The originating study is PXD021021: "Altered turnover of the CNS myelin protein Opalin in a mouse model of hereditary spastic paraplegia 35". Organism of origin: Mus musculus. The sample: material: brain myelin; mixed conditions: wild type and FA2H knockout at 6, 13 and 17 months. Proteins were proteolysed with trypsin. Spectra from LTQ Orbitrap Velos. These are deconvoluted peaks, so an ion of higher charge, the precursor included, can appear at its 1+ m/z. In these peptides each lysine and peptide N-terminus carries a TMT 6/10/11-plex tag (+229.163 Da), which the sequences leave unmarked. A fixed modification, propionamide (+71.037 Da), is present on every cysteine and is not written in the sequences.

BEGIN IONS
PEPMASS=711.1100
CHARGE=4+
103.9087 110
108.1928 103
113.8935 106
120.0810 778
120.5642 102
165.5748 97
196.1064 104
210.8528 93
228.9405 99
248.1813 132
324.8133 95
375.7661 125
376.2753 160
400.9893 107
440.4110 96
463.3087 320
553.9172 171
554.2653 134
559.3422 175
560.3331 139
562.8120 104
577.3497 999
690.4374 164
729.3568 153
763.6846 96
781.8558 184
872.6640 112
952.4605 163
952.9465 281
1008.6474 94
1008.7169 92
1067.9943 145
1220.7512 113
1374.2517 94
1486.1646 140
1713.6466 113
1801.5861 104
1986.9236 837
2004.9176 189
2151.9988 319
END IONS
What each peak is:
120.0810 imm. F
376.2753 y1
463.3087 y2
553.9172 b11+++
559.3422 y3-H2O
560.3331 y3-NH3
577.3497 y3
690.4374 y4
781.8558 b10++
952.4605 b13++
1986.9236 b14-H2O
2004.9176 b14
2151.9988 b15
Rank 1: FSEHFSIHCCPPFTFLNSK
Est. probability: 90%
Modifications: only the fixed ones
Formula: C126[13C]8H195N29[15N]2O33S2
Theoretical neutral mass: 2840.4184 Da
Mass error: -2.6 ppm
Intensity explained: 59%
Bond coverage: 8 of 18
Source protein: Myelin-associated oligodendrocyte basic protein (Mobp, Q9D2P8)
Position in protein: 18-36
Taxon: Mus musculus
Neutral mass: 2840.411 Da